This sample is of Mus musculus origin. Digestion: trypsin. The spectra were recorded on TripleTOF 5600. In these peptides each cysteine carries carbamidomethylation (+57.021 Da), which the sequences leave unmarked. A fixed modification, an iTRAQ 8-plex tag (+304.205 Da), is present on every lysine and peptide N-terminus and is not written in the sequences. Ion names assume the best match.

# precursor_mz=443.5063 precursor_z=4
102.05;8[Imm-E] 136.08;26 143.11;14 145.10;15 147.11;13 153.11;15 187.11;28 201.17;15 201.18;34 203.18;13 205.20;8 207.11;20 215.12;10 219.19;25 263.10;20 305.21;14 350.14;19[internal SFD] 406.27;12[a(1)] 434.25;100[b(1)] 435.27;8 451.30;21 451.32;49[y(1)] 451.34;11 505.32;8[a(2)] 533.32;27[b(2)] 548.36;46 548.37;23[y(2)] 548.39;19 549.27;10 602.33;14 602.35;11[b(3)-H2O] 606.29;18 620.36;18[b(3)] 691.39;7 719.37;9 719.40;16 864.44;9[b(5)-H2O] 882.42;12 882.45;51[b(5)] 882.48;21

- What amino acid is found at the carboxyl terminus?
  Lysine (K)

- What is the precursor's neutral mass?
  The expression (m/z − 1.00728) × 4 evaluates to 1769.996 Da.

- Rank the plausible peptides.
  EVSFDVELPK
Estimated probability: 99%

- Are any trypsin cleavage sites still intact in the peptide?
  No.

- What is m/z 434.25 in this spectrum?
  Peak m/z 434.25 -> b(1): the first residue (E), charge 1+.